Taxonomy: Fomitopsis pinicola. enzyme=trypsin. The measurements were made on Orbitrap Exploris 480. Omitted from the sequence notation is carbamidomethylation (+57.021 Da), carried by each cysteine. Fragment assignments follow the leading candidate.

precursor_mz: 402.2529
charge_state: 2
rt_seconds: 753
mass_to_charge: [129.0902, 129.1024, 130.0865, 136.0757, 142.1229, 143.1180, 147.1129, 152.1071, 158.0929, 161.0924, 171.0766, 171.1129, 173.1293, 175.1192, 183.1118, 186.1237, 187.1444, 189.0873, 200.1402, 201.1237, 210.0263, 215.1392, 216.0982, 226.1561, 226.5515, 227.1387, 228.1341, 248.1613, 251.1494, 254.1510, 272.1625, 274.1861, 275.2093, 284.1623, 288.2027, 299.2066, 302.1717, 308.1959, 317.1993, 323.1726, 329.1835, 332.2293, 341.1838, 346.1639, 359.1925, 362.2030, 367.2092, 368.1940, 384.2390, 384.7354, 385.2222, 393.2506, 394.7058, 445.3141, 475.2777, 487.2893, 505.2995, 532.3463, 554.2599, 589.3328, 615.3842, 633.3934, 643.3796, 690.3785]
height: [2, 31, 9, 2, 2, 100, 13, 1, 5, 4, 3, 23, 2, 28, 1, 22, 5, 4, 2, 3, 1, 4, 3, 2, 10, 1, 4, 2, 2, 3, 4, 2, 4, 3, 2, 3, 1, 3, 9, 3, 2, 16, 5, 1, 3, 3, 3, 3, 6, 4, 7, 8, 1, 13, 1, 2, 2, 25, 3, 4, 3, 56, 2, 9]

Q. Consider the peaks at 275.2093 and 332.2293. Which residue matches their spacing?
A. Observed 57.0200, residue mass 57.0215, matched to glycine (G).

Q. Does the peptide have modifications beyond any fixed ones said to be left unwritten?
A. No, there is none to report.

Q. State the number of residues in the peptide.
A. Residue count: 8.

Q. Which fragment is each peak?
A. y1-H2O 129.1024 | y1-NH3 130.0865 | a2 143.1180 | y1 147.1129 | int. TS-CO 161.0924 | int. TS-H2O 171.0766 | b2 171.1129 | int. SI-CO 173.1293 | int. SI-H2O 183.1118 | int. GK 186.1237 | int. LT-CO 187.1444 | int. TS 189.0873 | int. SI 201.1237 | int. LT 215.1392 | b3-H2O 254.1510 | b3 272.1625 | y2 275.2093 | int. LTS-H2O 284.1623 | int. IGK 299.2066 | int. LTS 302.1717 | y6-H2O 2+ 308.1959 | y6 2+ 317.1993 | y3 332.2293 | b4-H2O 341.1838 | b4 359.1925 | p-H2O 2+ 393.2506 | y4 445.3141 | y5 532.3463 | y6-H2O 615.3842 | y6 633.3934

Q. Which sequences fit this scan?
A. GLTSIGKK
Reliability: almost certain
Other contenders: nothing close

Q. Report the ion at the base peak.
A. Identity of m/z 143.1180: a2 - the first 2 residues (GL), charge 1+, minus CO.

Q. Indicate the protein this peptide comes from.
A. Ribosomal protein L15 (FOMPIDRAFT_1021970, S8G1W8, Fomitopsis schrenkii), residues 163 to 170.

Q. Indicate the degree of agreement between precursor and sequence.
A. The computed m/z is 402.2529; the error is therefore 0.0 ppm.